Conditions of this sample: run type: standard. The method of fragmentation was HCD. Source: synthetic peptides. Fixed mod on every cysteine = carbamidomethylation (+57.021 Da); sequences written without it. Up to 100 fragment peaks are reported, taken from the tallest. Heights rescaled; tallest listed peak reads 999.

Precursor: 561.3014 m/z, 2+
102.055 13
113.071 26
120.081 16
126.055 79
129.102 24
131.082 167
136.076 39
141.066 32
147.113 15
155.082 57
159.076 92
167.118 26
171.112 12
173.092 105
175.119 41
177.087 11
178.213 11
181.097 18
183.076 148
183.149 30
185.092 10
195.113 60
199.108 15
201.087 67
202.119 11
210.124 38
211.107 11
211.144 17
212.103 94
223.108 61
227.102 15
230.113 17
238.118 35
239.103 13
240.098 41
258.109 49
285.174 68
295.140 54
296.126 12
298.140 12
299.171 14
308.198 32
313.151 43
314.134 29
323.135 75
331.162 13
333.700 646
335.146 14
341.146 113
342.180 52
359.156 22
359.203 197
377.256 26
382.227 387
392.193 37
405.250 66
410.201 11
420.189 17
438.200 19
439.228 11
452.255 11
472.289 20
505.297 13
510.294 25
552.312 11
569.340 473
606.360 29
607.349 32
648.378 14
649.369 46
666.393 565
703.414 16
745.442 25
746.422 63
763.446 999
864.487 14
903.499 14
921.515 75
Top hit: EAGTPPPIPSR - 0.99
Modifications: none; Molecular formula: C49H80N14O16; Calculated monoisotopic mass: 1120.5877 Da; Share of listed intensity explained: 83%; Bonds covered: 8 of 10; Precursor neutral mass: 1120.588 Da
Ion assignments: a1 102.055, int. GT-CO 131.082, int. GT-H2O 141.066, int. GT 159.076, int. PP-CO 167.118, int. TP-CO 171.112, a2 173.092, y1 175.119, int. TP-H2O 181.097, b2-H2O 183.076, int. PI-CO 183.149, int. PS 185.092, int. PP 195.113, int. TP 199.108, b2 201.087, int. PI 211.144, a3 230.113, b3-H2O 240.098, b3 258.109, y5 2+ 285.174, int. PPI 308.198, a4 331.162, y6 2+ 333.700, b4-H2O 341.146, y3-NH3 342.180, b4 359.156, y3 359.203, y7 2+ 382.227, int. PPPI 405.250, b5-H2O 438.200, y9-H2O 2+ 452.255, y4 472.289, y5-NH3 552.312, y5 569.340, y6-H2O 648.378, y6-NH3 649.369, y6 666.393, y7-H2O 745.442, y7-NH3 746.422, y7 763.446, y8 864.487, y9-H2O 903.499, y9 921.515